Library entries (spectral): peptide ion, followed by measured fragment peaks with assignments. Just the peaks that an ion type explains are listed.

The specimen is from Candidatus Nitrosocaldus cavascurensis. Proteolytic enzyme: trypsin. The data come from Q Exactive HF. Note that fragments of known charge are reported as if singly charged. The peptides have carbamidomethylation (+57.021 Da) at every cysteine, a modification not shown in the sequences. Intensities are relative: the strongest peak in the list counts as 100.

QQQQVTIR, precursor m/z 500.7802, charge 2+
72.081[8.7] <imm. V>
74.061[9.7] <imm. T>
84.045[20.2] <imm. Q-17>
86.097[87.7] <imm. L/I>
101.071[20.8] <a1>
158.092[5.5] <y1-17>
175.119[37.6] <y1>
228.134[8.2] <internal QV>
240.098[42.9] <b2-17>
257.125[19.8] <b2>
288.203[14.4] <y2>
368.156[33.5] <b3-17>
385.183[13.0] <b3>
389.250[100.0] <y3>
488.319[51.6] <y4>
496.214[19.2] <b4-17>
599.349[10.0] <y5-17>
616.375[39.8] <y5>
726.426[19.4] <y6-18>
727.409[14.5] <y6-17>
744.436[18.3] <y6>
Estimated probability: 99%

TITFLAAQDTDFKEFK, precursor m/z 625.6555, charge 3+
129.102[5.5] <y1-18>
130.086[2.6] <y1-17>
143.081[2.7] <internal AA>
147.113[4.5] <y1>
147.594[1.7] <y2^2>
157.134[2.7] <internal LA-28>
185.128[2.5] <internal LA>
187.144[100.0] <a2>
215.139[18.1] <b2>
221.129[23.6] <internal TF-28>
233.164[4.1] <internal FL-28>
249.123[22.4] <internal TF>
261.160[3.3] <internal FL>
294.181[8.2] <y2>
298.176[3.7] <b3-18>
316.185[6.2] <b3>
344.197[2.6] <internal ITF-18>
362.206[10.6] <internal ITF>
405.214[3.0] <y3-18>
423.223[3.4] <y3>
433.244[2.9] <internal TFLA>
445.244[2.5] <b4-18>
551.316[5.5] <y4>
570.273[3.3] <y9-18^2>
698.386[5.0] <y5>
813.409[4.8] <y6>
914.459[12.8] <y7>
1029.483[14.6] <y8>
1140.517[6.0] <y9-17>
1157.544[10.8] <y9>
1228.580[9.8] <y10>
1299.622[30.8] <y11>
1412.702[17.4] <y12>
Estimated probability: 99%

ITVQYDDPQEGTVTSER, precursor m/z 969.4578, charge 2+
173.128[2.4] <internal TV-28>
175.119[4.6] <y1>
187.144[5.0] <a2>
197.129[9.0] <b2-18>
201.123[3.1] <internal TV>
215.139[10.0] <b2>
226.119[2.4] <internal PQ>
228.135[14.2] <internal VQ>
264.134[2.8] <internal QY-28>
292.128[2.9] <internal QY>
296.197[13.0] <b3-18>
329.181[4.5] <internal TVQ>
341.143[2.1] <internal DPQ>
355.160[2.7] <internal PQE>
391.193[8.2] <y3>
442.266[4.4] <b4>
492.242[8.5] <y4>
522.182[4.4] <internal QYDD>
591.308[8.3] <y5>
605.329[2.4] <b5>
692.355[3.0] <y6>
749.378[25.7] <y7>
878.421[10.6] <y8>
1006.480[2.4] <y9>
1085.517[6.8] <y10-18>
1103.531[100.0] <y10>
1218.564[12.6] <y11>
1333.586[28.7] <y12>
1496.648[41.0] <y13>
1606.695[7.2] <y14-18>
Estimated probability: 99%